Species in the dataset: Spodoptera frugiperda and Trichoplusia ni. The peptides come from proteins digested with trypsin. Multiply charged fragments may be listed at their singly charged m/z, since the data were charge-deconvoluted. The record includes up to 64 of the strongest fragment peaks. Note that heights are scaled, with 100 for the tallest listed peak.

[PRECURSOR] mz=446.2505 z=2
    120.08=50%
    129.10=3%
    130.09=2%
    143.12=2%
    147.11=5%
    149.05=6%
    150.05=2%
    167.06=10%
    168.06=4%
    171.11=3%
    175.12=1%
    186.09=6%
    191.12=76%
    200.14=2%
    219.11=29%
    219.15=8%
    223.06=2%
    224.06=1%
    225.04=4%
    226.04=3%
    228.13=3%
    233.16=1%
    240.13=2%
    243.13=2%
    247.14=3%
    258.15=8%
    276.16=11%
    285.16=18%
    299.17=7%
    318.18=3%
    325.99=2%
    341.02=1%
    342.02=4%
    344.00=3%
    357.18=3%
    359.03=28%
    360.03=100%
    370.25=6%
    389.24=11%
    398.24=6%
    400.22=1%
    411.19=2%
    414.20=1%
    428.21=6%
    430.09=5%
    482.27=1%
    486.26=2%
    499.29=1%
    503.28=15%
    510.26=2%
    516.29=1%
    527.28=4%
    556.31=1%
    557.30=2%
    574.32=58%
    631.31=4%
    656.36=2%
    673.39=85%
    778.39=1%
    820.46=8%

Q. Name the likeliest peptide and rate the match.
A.
1. AFVANLEK, confident

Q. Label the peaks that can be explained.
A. 120.08 imm(F); 129.10 y1-H2O+; 130.09 y1-NH3+; 143.12 VA-CO internal; 147.11 y1+; 171.11 VA internal; 186.09 AN internal; 191.12 a2+; 200.14 NL-CO internal; 219.11 b2+; 219.15 FV-CO internal; 228.13 NL internal; 243.13 LE internal; 247.14 FV internal; 258.15 y2-H2O+; 276.16 y2+; 285.16 VAN internal; 299.17 ANL internal; 318.18 b3+; 357.18 NLE internal; 389.24 y3+; 398.24 VANL internal; 428.21 ANLE internal; 486.26 y4-NH3+; 503.28 y4+; 556.31 y5-H2O+; 557.30 y5-NH3+; 574.32 y5+; 656.36 y6-NH3+; 673.39 y6+; 820.46 y7+